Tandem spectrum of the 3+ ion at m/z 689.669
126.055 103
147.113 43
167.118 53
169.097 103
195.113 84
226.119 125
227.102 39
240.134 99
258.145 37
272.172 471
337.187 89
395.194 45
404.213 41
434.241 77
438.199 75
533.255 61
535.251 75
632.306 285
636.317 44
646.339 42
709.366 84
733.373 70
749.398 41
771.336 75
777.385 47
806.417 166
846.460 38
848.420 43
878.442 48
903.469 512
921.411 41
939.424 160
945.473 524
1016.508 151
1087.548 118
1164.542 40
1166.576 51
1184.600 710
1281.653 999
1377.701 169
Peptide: WGTAEPEPAPQPPPPQDPR (good, 90%)
PTMs: none | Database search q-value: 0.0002 | Protein match: Polyadenylate-binding protein-interacting protein 1 isoform X1 (LOC113495471, A0A7E5VNZ2) | Species: Trichoplusia ni | Observed mass: 2065.985 Da | Order not fixed by the main ion series: W1-E7, P8-A9, P10-Q11, P14-D17, P18-R19
Matched peaks: 272.172 -> y2, 395.194 -> y7-NH3^2, 438.199 -> internal-PPQD, 535.251 -> internal-PPPQD, 632.306 -> internal-PPPPQD, 709.366 -> y6, 771.336 -> b7, 806.417 -> y7, 903.469 -> y8, 921.411 -> b9-H2O, 939.424 -> b9, 1164.542 -> b11

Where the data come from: The study's record names Spodoptera frugiperda and Trichoplusia ni. Experimental condition: strain: High Five; material: cells; extract: tryptic peptides, high pH reversed-phase prefractionated; method: MaxQuant Andromeda peak list, HCD FTMS. For digestion, trypsin was used. Peaks come from MaxQuant's processed lists, in which most multiply charged fragments are given as 1+.